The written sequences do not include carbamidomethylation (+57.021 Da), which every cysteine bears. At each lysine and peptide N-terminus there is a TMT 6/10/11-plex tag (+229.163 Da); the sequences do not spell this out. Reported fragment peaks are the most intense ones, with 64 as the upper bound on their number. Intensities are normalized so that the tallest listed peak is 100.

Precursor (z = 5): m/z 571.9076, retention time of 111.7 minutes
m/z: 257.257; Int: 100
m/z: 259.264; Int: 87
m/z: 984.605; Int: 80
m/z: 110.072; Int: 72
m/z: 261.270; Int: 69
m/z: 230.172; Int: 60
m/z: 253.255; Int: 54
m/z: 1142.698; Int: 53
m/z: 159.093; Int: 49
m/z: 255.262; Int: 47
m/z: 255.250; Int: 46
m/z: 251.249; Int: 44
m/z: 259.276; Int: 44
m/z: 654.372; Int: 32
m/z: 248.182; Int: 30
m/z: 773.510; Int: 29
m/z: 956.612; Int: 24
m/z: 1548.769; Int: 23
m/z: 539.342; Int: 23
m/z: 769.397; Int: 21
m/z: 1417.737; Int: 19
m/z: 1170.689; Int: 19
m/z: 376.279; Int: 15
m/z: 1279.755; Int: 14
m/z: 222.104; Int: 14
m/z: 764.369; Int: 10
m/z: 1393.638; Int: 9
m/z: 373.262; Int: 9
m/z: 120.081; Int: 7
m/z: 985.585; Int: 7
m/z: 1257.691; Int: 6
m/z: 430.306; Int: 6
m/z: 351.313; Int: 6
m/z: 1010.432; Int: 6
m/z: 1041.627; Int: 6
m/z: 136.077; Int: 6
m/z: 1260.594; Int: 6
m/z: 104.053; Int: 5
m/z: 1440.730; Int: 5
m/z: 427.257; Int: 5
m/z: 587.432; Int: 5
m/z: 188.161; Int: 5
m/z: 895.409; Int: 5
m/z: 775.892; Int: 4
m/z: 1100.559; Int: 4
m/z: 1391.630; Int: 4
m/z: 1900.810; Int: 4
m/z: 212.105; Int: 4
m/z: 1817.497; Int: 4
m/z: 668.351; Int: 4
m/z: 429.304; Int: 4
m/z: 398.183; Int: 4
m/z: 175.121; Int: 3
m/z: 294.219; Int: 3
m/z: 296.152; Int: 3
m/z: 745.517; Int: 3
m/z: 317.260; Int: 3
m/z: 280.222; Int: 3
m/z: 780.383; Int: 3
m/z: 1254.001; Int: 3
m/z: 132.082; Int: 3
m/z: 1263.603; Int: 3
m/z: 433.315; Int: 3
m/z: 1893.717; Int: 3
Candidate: KWPNWHMCMKN(deam)DYK - confident, 98%
Modifications: deamidation on N11; Theoretical neutral mass: 2854.4892 Da; Bond coverage: 11 of 13; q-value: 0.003; Organism: Mytilus galloprovincialis; Order taken from the database: P3-N4, M9-K10
Annotation:
y1+ +K	376.279
y2+ +Y	539.342
y3+ +D	654.372
y4+ +N(deam)	769.397
y6+ +MK	1257.691
y7+ +C	1417.737
y8+ +M	1548.769
b1+ +K	587.432
b1++	294.219
b2+ +W	773.510
b4+ +PN	984.605
b5+ +W	1170.689
a2+	745.517
a4+	956.612
a5+	1142.698
internal WPN	398.183
internal CMKN(deam)	764.369
internal MCMK	780.383
immonium M	104.053
immonium H	110.072
immonium Y	136.077
immonium W	159.093
whole tag	230.172

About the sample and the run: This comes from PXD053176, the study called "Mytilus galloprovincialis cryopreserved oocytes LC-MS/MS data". This one is from Mytilus galloprovincialis. The study tests how two cryoprotectants, dimethyl sulfoxide and ethylene glycol, affect Mediterranean mussel oocytes, either alone with flash freezing or followed by monitored slow freezing, against seawater controls. Oocytes from four females were split into five treatments. The 20 samples were TMT-labelled and pooled, so each run holds a mix of conditions. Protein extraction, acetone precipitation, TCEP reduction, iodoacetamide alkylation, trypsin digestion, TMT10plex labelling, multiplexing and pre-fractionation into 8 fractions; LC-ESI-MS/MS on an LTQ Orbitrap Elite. Sample details: material: oocytes; multiplexed conditions: seawater control, DMSO 1.5 M, ethylene glycol 1.5 M, each cryoprotectant with flash freezing or monitored slow freezing; fraction: 8. The digestion used trypsin. Acquired on LTQ Orbitrap Elite.